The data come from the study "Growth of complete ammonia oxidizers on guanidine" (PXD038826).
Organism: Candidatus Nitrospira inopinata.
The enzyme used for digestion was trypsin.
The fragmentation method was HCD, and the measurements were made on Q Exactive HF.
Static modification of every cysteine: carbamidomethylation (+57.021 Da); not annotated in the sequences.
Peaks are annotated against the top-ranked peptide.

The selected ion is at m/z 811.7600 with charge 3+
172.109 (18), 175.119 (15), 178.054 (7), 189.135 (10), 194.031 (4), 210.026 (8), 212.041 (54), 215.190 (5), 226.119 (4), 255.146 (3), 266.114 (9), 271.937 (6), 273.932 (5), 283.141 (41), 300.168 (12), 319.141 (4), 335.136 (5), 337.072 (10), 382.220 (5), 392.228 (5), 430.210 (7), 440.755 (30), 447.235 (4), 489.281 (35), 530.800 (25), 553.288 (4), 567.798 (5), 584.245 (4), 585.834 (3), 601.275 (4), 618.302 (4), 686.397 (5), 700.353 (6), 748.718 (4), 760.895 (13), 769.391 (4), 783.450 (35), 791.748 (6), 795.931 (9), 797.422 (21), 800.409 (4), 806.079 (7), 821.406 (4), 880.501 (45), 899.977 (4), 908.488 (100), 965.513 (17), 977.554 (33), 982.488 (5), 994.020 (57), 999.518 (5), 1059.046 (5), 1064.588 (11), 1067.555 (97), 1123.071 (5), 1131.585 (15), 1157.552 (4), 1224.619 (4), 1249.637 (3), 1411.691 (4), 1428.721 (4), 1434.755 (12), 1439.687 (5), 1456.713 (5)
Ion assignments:
- y1 +R, 175.12
- y7, 686.40
- y8 +P, 783.45
- y8++, 392.23
- y9 +P, 880.50
- y9++, 440.76
- y10 +P, 977.55
- y10++, 489.28
- y11 +S, 1064.59
- y12 +C, 1224.62
- y14 +PL, 1434.76
- y15++ +R, 795.93
- y17++ +PQ, 908.49
- y18++ +N, 965.51
- y19++ +G, 994.02
- y20++ +F, 1067.56
- y21++ +Q, 1131.59
- b2 +K[Carbamyl]Q, 300.17
- b3 +F, 447.24
- b5 +GN, 618.30
- b8 +PQR, 999.52
- b12, 1456.71
- y17-NH3++, 899.98
- y20-NH3++, 1059.05
- y21-NH3++, 1123.07
- b2-NH3, 283.14
- b3-NH3, 430.21
- b5-NH3, 601.28
- b8-NH3, 982.49
- b12-NH3, 1439.69
- a12, 1428.72
- parent-NH3+++, 806.08
- int(PQ), 226.12
- int(FGN), 319.14
- int(PQR), 382.22
Sequences that fit:
1) K[Carbamyl]QFGNPQRPLCSPPPGQGAVVR [50%]
2) [Carbamyl]-KQFGNPQRPLCSPPPGQGAVVR [40%]
Same sequence; the site is what is uncertain.
Source protein: Caspase family p20 domain-containing protein (NITINOP_1601, A0A0S4KTG4); Position in protein: 562-583